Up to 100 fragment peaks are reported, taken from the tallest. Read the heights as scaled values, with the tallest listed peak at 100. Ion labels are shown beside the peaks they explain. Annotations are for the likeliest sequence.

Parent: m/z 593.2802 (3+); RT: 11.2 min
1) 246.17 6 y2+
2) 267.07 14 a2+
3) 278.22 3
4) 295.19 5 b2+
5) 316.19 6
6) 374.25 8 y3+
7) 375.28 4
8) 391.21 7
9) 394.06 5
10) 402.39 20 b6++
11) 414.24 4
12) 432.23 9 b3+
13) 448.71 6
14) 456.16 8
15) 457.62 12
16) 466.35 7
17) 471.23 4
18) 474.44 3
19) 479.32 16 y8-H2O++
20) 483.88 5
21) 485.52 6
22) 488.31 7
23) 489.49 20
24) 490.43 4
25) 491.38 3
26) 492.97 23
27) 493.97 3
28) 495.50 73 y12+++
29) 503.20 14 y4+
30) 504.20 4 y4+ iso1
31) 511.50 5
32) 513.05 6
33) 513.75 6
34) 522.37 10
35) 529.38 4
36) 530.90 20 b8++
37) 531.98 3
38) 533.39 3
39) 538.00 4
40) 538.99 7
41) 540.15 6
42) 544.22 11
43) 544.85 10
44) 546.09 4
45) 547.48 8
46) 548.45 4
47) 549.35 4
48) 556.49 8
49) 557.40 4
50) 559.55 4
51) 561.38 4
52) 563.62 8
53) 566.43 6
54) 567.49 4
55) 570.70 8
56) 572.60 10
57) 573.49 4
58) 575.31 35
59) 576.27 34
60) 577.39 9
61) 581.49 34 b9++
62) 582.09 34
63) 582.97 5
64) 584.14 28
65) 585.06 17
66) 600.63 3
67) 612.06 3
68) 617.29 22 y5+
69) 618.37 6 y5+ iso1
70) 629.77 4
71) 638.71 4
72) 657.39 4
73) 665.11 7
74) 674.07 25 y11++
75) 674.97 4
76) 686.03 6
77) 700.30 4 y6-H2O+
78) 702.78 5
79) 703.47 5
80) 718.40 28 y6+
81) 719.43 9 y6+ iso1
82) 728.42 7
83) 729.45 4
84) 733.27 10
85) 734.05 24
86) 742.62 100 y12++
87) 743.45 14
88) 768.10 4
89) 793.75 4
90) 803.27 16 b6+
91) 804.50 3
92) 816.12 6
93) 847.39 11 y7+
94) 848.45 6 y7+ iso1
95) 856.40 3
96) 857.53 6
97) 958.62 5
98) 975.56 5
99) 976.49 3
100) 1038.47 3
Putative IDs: {"FFHKQDQETNEQAR": 0.99}
PTMs: none | Monoisotopic mass: 1776.8180 Da | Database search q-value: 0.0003 | From protein: NAD kinase 2 (nadK2, O34934) | Protein positions: 10-23 | Protein's organism: Bacillus subtilis

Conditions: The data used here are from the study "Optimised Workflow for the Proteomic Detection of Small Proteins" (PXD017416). The origin of the sample is Bacillus subtilis subsp. subtilis str. 168. Sample conditions: strain: 168 trp+; material: cells (intracellular proteins); extract: Arg-C digest; method: LTQ Orbitrap Elite, CID. For these spectra the fragmentation method was CID. Fragment masses are of low resolution, good to about 0.5 m/z.